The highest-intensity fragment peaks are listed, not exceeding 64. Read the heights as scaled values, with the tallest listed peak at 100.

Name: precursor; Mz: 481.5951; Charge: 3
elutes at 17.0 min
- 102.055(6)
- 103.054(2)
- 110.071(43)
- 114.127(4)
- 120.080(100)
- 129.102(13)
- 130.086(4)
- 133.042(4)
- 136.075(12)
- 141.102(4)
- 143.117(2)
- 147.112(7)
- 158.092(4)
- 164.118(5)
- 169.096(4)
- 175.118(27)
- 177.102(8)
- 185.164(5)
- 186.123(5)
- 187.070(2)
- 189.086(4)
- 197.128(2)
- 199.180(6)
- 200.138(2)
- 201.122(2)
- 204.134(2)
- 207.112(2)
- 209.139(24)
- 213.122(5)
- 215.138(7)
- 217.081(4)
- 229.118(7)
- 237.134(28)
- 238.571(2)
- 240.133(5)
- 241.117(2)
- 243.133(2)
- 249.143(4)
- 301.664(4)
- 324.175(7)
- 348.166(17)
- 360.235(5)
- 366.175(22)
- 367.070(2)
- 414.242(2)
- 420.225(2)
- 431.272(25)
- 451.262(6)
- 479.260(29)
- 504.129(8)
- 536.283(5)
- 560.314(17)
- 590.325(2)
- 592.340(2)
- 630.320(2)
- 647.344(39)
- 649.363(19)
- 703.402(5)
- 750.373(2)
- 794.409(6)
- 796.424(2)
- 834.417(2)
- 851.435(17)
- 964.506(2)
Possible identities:
- HVEILGFSEAK(cam)R (confidence 0.90)
Mass error: -3.0 ppm
Cleavages seen: 10 of 11
Order not shown by the fragments: H1-V2
Fragment matches: 120.080 [immonium F]; 110.071 [immonium H]; 647.344 [y_5]; 479.260 [b_4]; 237.134 [b_2]; 175.118 [y_1]; 431.272 [y_3]; 209.139 [a_2]; 366.175 [b_3]; 649.363 [b_6]; 851.435 [y_7]; 560.314 [y_4]; 348.166 [b_3-H2O]; 229.118 [int(VE)]; 215.138 [int(EI-CO)]; 324.175 [y_5(2+)]; 451.262 [a_4]; 102.055 [immonium E]; 794.409 [y_6]; 360.235 [y_2]; 240.133 [b_4(2+)]; 217.081 [int(SE)]; 158.092 [y_1-NH3]; 189.086 [int(SE-CO)]; 796.424 [b_7]; 630.320 [y_5-NH3]; 834.417 [y_7-NH3]; 414.242 [y_3-NH3]; 964.506 [y_8]; 592.340 [b_5]; 201.122 [int(VE-CO)]; 243.133 [int(EI)]

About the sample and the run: Sample species: Mus musculus. Peptides were produced with trypsin as the protease. Instrument: Q Exactive HF, HCD.